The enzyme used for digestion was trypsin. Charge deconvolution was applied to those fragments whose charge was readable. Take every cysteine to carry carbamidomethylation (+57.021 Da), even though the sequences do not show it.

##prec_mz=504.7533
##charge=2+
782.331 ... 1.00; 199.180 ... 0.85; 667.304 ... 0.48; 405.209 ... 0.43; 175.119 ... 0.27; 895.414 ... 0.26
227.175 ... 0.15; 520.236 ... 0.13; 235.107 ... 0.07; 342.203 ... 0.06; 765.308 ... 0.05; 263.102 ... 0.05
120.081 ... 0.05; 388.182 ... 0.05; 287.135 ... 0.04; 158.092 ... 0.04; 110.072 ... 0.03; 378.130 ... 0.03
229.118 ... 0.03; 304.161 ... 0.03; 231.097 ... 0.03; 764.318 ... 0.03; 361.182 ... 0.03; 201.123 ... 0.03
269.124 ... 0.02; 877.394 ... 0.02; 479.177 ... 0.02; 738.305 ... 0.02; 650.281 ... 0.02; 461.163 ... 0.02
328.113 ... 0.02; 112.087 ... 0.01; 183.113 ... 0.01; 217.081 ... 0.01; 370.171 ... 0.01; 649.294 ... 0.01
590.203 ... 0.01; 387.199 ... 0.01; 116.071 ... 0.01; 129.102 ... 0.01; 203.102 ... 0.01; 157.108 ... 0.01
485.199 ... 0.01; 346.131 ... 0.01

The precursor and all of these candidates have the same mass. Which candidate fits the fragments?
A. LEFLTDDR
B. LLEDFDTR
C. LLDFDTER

The answer is C. Matching b and y ions: 2 for A, 4 for B and 9 for C.

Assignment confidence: 99%
Peak identities: 175.119: y1, 304.161: y2, 405.209: y3, 520.236: y4, 667.304: y5, 782.331: y6, 895.414: y7, 227.175: b2, 342.203: b3, 157.108: y1-H2O, 158.092: y1-NH3, 287.135: y2-NH3, 387.199: y3-H2O, 388.182: y3-NH3, 649.294: y5-H2O, 650.281: y5-NH3, 764.318: y6-H2O, 765.308: y6-NH3, 199.180: a2, 201.123: int(LD-CO), 203.102: int(TE-CO), 217.081: int(DT), 229.118: int(LD), 231.097: int(TE), 235.107: int(DF-CO), 263.102: int(DF), 378.130: int(DFD), 479.177: int(DFDT), 112.087: Imm-R-NH3, 120.081: Imm-F